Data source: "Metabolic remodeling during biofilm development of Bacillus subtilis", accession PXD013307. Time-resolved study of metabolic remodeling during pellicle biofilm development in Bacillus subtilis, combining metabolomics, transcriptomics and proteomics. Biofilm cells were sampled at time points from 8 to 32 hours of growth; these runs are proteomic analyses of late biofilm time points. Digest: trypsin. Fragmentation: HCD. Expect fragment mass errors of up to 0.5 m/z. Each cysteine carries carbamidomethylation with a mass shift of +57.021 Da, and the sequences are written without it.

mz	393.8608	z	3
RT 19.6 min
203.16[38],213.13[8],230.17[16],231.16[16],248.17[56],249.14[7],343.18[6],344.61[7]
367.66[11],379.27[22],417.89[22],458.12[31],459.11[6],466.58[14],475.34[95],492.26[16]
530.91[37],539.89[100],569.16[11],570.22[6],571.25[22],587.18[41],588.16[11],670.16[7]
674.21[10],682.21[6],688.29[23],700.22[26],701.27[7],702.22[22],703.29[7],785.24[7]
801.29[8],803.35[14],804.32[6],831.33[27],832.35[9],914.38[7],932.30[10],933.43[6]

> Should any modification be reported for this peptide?
No modifications to list.

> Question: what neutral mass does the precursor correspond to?
It is 1178.561 Da, since (m/z − 1.00728) × 3 gives that value.

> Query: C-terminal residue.
It is lysine (K).

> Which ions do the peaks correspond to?
539.89 is y9^2+, 475.34 is y8^2+, 248.17 is y2, 203.16 is a2, 530.91 is y9-H2O^2+, 688.29 is b6, 379.27 is y3, 417.89 is y7^2+, 231.16 is b2 or y2-NH3, 230.17 is y2-H2O, 492.26 is y4, 466.58 is b8^2+ or y8-H2O^2+, 932.30 is b8, 801.29 is b7, 213.13 is b2-H2O, 914.38 is b8-H2O, 344.61 is b6^2+, 933.43 is b8 isotope

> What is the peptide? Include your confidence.
TEDRADIMTK
Conf.: 0.99

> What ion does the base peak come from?
Identity of m/z 539.89: y9^2+ - the last 9 residues (EDRADIMTK), charge 2+.

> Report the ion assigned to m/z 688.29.
What appears at m/z 688.29 is b6, namely the first 6 residues (TEDRAD), charge 1+.

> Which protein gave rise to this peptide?
3-oxo-glucose-6-phosphate:glutamate aminotransferase (ntdA, O07566), residues 357 to 366.

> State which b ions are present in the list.
b6, b7 and b8.